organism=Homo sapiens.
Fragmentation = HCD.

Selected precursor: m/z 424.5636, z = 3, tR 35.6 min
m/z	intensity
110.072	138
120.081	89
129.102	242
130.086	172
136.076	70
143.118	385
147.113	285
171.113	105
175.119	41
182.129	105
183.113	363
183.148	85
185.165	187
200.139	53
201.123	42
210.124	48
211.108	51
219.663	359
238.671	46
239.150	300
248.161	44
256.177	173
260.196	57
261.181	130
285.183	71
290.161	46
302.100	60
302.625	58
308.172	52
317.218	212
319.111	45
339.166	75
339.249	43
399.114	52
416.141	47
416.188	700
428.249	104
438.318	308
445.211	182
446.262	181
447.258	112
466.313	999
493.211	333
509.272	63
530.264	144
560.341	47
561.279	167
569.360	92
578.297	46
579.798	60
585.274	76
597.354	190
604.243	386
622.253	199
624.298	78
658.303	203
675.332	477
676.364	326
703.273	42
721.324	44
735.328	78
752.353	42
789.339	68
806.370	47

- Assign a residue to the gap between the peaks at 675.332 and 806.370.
  With a residue mass of 131.040, methionine (M) matches the gap of 131.038.

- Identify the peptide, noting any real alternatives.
  VRPLMNDEGLK
Match confidence: 0.99

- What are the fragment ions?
  466.31 (b4), 675.33 (y6), 438.32 (a4), 239.15 (b2-NH3), 147.11 (y1), 129.10 (y1-H2O), 317.22 (y3), 658.30 (y6-NH3), 597.35 (b5), 446.26 (y4), 256.18 (b2), 130.09 (y1-NH3), 428.25 (y4-H2O), 569.36 (a5), 120.08 (b2-NH3 2+), 789.34 (y7-NH3), 302.10 (DEG internal), 260.20 (y2), 416.14 (NDEG internal), 806.37 (y7), 578.30 (y10-NH3 2+)

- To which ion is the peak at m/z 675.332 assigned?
  m/z 675.332 is labelled y6, which refers to the last 6 residues (NDEGLK), charge 1+.

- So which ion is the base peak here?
  m/z 466.313 = b4; the first 4 residues (VRPL), charge 1+.

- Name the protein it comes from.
  Aldehyde dehydrogenase, dimeric NADP-preferring (ALDH3A1, P30838), residues 430 to 440.